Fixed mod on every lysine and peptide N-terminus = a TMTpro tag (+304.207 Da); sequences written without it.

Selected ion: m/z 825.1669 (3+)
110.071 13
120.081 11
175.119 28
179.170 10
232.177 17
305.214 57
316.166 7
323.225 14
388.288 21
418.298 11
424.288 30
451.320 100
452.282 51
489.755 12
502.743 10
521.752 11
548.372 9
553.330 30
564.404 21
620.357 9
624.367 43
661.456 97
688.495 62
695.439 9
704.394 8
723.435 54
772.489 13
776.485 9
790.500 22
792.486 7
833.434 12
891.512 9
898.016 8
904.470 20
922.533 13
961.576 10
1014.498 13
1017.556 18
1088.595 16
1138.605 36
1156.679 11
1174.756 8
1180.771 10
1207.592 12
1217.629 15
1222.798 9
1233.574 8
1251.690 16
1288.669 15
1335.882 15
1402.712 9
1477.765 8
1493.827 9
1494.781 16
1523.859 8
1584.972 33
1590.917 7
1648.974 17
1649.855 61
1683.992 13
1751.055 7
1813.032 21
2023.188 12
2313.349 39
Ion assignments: F immonium 120.081; intact tag 305.214; a1 424.288; y1 451.320; b1 452.282; b2 553.330; y2 564.404; b3 624.367; y3 661.456; a4 695.439; b4 723.435; y4-H2O 772.489; y8(2+) 776.485; y4 790.500; b11-H2O(2+) 898.016; b6 922.533; b8 1138.605; y5 1222.798; b9 1251.690; y6 1335.882; b10 1683.992; y10 1751.055; b11 1813.032; b13 2023.188
Proposed sequence: FTAVAQTDLKEPLK - high
Mods: only the fixed ones
Calculated mass: 2472.4773 Da
Error: +0.6 ppm
Intensity explained: 52%
Protein match: Glia-derived nexin (Serpine2, Q07235)
Location: 296-309
Species: Mus musculus
Order not fixed by the main ion series: A5-Q6, T7-D8

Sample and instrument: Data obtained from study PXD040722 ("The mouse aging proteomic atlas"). Material from Mus musculus was analysed. Experimental condition: strain: C57BL/6J; genotype: wild type; mixed in run: ages 6, 15, 24 and 30 months. The enzyme used for digestion was trypsin. Measured on Orbitrap Fusion Lumos.